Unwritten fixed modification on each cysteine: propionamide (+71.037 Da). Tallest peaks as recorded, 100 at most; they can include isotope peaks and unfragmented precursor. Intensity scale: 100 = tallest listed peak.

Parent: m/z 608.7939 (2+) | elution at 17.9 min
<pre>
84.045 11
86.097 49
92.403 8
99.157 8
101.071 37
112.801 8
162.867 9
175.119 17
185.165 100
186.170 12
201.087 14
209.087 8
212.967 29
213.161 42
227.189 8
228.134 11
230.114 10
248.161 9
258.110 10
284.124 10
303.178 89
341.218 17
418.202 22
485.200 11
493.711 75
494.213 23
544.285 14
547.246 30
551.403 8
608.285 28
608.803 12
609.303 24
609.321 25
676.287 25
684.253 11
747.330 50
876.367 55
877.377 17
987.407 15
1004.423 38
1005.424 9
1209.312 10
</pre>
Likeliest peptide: LVQEAEEDQR (confidence 99%)
Chemical formula: C49H81N15O21
Intensity explained: 76%
Bond coverage: 8 of 9
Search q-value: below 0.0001
Organism: Bos taurus
Measured neutral mass: 1215.573 Da
Stretches of unproven order: L1-V2
Fragment ions: 84.05 [immonium E-H2O], 86.10 [immonium L/I], 101.07 [immonium Q], 175.12 [y(1)], 185.17 [a(2)], 186.17 [a(2) isotope], 201.09 [internal EA], 213.16 [b(2)], 228.13 [internal VQ], 230.11 [internal QE-CO], 258.11 [internal QE], 303.18 [y(2)], 341.22 [b(3)], 418.20 [y(3)], 493.71 [y(8)-H2O++], 494.21 [y(8)-H2O++ isotope], 547.25 [y(4)], 676.29 [y(5)], 747.33 [y(6)], 876.37 [y(7)], 877.38 [y(7) isotope], 987.41 [y(8)-NH3], 1004.42 [y(8)], 1005.42 [y(8) isotope]

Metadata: Material from Bos taurus was analysed. Conditions of this sample: strain: German Holstein; material: kidney cortex and medulla; medium: total mixed ration, 15% crude protein. The digest was prepared with trypsin. Acquisition instrument: Q Exactive HF.